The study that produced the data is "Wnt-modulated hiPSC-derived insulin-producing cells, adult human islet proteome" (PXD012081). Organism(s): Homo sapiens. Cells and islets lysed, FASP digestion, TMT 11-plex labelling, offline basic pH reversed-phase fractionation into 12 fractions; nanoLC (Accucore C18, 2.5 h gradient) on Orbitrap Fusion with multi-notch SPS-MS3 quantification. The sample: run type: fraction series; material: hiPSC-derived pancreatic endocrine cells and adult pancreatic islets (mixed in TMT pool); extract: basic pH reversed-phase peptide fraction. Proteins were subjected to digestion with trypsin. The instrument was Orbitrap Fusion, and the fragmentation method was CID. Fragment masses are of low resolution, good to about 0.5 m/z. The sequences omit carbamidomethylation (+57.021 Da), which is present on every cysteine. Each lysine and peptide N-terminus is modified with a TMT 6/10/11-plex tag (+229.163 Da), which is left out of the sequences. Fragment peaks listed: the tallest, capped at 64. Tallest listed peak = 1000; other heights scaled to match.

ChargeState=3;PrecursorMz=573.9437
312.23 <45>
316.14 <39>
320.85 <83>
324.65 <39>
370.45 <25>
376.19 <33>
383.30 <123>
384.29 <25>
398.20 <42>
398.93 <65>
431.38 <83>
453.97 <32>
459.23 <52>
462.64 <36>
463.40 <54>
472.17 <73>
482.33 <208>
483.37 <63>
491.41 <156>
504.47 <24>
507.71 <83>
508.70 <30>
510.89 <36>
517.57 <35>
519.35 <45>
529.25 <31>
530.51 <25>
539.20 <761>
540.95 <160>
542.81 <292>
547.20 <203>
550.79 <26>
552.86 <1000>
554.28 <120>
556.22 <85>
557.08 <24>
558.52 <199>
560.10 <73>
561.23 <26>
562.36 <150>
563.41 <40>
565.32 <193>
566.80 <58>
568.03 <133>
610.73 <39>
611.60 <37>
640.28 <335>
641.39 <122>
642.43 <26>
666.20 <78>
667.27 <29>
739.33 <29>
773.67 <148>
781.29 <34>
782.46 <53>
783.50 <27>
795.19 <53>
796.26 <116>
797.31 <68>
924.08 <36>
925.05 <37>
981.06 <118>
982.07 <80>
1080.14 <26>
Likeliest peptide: DSSM(ox)EEGVSAVAHR
Match confidence: 0.99
Could also be: none found
Molecular formula: C66[13C]4H115N20[15N]O27S
Monoisotopic mass: 1718.8097 Da
Mass error: -0.2 ppm
Matched intensity: 45%
Cleavages seen: 9 of 13
Protein match: V-type proton ATPase 116 kDa subunit a 3 (TCIRG1, Q13488)
Protein positions: 338-351
Species: Homo sapiens
Observed mass: 1718.809 Da
Stretches of unproven order: D1-M4, A10-V11
Peak annotations:
mz,ion
312.23,y2+
320.85,y6++
383.30,y3+
384.29,y3+ isotope
463.40,y9++
482.33,y4+ or b7-H2O++
491.41,b7++
540.95,b8++
552.86,y5+
568.03,precursor-H2O+++
640.28,y6+
641.39,y6+ isotope
666.20,b4+
667.27,b4+ isotope
739.33,y7+
773.67,b13++
795.19,b5+
796.26,y8+
797.31,y8+ isotope